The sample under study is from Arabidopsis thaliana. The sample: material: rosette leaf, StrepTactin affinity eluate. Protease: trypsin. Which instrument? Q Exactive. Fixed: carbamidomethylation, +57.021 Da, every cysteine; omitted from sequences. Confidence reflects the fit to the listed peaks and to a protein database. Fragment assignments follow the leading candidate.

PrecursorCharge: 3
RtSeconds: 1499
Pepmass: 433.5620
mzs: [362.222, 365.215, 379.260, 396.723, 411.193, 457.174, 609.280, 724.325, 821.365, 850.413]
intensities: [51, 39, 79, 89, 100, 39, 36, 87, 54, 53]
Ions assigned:
ion	m/z
y3	365.215
y5	609.280
y6	724.325
y7	821.365
y7^2+	411.193
b3-NH3	362.222
Sequence: KLHVPDEDFAK
Confidence in the match: fairly confident
PTMs: none
Elemental formula: C59H91N15O18
Calculated monoisotopic mass: 1297.6667 Da
Precursor mass error: -1.9 ppm
Bonds covered: 4 of 10
Stretches of unproven order: K1-V4, E7-D8, F9-K11